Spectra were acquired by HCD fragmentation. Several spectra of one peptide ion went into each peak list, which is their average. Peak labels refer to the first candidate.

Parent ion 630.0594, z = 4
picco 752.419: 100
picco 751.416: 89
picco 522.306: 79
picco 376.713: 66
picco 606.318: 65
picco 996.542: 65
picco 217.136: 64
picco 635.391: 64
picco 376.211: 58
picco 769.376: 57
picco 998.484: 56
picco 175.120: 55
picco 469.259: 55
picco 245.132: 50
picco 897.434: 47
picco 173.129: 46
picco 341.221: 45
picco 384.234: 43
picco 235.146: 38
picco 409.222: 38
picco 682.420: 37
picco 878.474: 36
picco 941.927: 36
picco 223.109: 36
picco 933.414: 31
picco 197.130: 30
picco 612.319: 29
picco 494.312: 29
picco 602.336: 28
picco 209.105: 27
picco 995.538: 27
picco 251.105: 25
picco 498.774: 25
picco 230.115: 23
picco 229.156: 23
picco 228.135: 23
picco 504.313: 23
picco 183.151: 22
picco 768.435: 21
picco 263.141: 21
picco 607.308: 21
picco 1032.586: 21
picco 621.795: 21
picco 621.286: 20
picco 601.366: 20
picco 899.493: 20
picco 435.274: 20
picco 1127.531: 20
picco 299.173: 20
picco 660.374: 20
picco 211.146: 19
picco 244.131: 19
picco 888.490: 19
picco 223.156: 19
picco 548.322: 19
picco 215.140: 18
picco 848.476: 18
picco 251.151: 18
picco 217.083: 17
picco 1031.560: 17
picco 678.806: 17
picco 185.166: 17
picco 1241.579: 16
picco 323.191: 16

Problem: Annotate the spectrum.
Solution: 175.120 -> y1+ +R, 469.259 -> y3+ +FF, 606.318 -> y4+ +H, 769.376 -> y5+ +Y, 897.434 -> y6+ +Q, 998.484 -> y7+ +T, 1127.531 -> y8+ +E, 1241.579 -> y9+ +N, 621.286 -> y9++, 678.806 -> y10++ +D, 941.927 -> y15++, 522.306 -> b5+, 635.391 -> b6+ +I, 933.414 -> y15-NH3++, 173.129 -> a2+, 494.312 -> a5+, 409.222 -> int(SIAH), 435.274 -> int(IAHI), 621.795 -> y9++ isotope

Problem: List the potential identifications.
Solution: LSIAHIPVTDNDNETQYHFFR - 99%